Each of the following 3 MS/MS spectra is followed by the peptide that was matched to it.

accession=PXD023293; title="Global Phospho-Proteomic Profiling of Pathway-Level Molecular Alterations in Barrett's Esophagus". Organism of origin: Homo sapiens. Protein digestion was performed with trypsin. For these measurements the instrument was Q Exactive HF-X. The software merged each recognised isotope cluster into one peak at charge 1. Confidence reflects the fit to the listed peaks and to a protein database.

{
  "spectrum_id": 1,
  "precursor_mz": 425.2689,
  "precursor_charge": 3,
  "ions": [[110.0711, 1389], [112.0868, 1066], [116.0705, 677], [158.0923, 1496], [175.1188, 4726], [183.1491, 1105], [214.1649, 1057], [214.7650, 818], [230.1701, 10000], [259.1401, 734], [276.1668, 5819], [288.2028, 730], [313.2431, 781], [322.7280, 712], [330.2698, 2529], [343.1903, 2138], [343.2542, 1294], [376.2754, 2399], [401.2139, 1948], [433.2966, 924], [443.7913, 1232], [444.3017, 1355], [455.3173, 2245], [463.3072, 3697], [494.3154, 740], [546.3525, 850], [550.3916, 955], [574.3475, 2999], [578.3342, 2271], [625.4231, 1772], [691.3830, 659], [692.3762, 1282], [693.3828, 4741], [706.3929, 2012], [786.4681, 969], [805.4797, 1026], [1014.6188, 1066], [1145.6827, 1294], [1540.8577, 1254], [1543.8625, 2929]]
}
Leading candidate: K[TMT6plex]PIGADSK[TMT6plex] - 90%
Protein's organism: Homo sapiens
Fragment ions:
- cleaved tag, 230.1701
- a1, 330.2698
- y1, 376.2754
- b2, 455.3173
- y2, 463.3072
- b3-H2O, 550.3916
- y3, 578.3342
- b4, 625.4231
- y5, 706.3929

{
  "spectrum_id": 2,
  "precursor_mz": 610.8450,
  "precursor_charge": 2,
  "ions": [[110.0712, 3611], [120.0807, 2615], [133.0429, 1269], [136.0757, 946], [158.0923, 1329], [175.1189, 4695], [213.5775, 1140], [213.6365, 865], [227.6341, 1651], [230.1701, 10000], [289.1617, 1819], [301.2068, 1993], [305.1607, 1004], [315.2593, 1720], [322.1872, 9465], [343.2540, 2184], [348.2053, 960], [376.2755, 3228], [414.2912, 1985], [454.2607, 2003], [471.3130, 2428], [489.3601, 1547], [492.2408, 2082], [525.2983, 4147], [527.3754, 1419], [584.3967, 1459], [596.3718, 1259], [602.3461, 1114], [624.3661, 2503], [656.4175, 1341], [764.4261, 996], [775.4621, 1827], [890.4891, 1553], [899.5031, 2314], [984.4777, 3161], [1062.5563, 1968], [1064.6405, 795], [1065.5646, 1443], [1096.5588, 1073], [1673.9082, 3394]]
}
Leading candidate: [TMT6plex]-AILEQN[Deamidated]FR - 98%
Protein's organism: Homo sapiens
Fragment ions:
- immonium F, 120.0807
- y1-NH3, 158.0923
- y1, 175.1189
- cleaved tag, 230.1701
- b1, 301.2068
- y2-NH3, 305.1607
- y2, 322.1872
- b2, 414.2912
- b3, 527.3754
- b4, 656.4175
- b6, 899.5031

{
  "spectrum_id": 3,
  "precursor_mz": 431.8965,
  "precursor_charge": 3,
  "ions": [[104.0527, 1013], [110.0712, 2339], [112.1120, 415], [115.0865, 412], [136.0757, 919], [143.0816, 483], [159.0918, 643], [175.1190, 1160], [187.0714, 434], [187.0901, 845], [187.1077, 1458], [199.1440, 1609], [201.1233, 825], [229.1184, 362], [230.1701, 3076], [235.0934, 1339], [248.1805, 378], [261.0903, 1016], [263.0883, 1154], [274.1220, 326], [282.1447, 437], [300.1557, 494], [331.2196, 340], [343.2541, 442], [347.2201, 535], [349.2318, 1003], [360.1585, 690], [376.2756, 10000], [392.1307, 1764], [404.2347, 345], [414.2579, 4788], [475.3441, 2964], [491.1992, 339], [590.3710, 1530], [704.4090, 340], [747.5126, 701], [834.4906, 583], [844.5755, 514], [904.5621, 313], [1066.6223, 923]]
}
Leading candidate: MMEVAAADVK[TMT6plex] - 99%
Protein's organism: Homo sapiens
Fragment ions:
- immonium M, 104.0527
- internal AA-CO, 115.0865
- internal AA, 143.0816
- internal AD, 187.0714
- internal EV-CO, 201.1233
- internal EV, 229.1184
- cleaved tag, 230.1701
- a2, 235.0934
- internal ME, 261.0903
- b2, 263.0883
- internal EVA-H2O, 282.1447
- internal EVA, 300.1557
- internal MEV, 360.1585
- y1, 376.2756
- b3, 392.1307
- y2, 475.3441
- b4, 491.1992
- y3, 590.3710